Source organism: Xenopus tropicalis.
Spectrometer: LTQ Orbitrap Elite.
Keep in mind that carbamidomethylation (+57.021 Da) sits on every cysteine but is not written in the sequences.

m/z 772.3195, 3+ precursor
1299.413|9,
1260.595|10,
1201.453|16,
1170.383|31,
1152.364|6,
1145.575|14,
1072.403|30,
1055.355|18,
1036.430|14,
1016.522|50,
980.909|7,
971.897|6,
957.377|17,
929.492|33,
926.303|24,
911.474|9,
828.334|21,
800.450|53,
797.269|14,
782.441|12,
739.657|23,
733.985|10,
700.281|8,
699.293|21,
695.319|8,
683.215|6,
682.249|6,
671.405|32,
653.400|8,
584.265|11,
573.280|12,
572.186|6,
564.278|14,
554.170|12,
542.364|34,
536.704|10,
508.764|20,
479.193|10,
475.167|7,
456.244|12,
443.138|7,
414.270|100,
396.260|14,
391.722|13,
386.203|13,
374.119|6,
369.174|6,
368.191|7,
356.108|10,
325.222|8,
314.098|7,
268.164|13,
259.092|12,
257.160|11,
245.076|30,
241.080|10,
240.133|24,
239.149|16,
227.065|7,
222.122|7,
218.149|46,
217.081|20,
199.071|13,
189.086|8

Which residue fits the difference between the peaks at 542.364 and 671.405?
Observed difference: 129.041. Matching residue: glutamate (E). Residue mass: 129.043.

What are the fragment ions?
218.15,y(2) +AK
414.27,y(4) +PV
542.36,y(5) +K
671.41,y(6) +E
800.45,y(7) +E
929.49,y(8) +E
1016.52,y(9) +S
508.76,y(9)++
1145.58,y(10) +E
573.28,y(10)++
1260.60,y(11) +D
695.32,y(12)++ +E
257.16,b(2) +KQ
386.20,b(3) +E
682.25,b(5) +S(+79.97)E
797.27,b(6) +D
926.30,b(7) +E
1055.36,b(8) +E
1170.38,b(9) +D
1299.41,b(10) +E
396.26,y(4)-H2O
653.40,y(6)-H2O
782.44,y(7)-H2O
391.72,y(7)-H2O++
911.47,y(8)-H2O
456.24,y(8)-H2O++
564.28,y(10)-H2O++
980.91,y(17)-H3PO4++
239.15,b(2)-H2O
240.13,b(2)-NH3
368.19,b(3)-H2O
369.17,b(3)-NH3
584.27,b(5)-H3PO4
699.29,b(6)-H3PO4
828.33,b(7)-H3PO4
957.38,b(8)-H3PO4
479.19,b(8)-H3PO4++
1072.40,b(9)-H3PO4
1152.36,b(9)-H2O
536.70,b(9)-H3PO4++
1201.45,b(10)-H3PO4
739.66,p-H3PO4+++
189.09,int ES-CO
199.07,int ES-H2O
217.08,int ES
227.07,int ED-H2O
241.08,int EE-H2O
245.08,int ED
259.09,int EE
268.16,int PVA
325.22,int KPV
356.11,int EDE-H2O
374.12,int EDE
475.17,int ESEE

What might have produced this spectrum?
KQES(+79.97)EDEEDESEEEKPVAK - very strong, 99%

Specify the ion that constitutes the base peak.
It is y(4) at m/z 414.270: the last 4 residues (PVAK), charge 1+.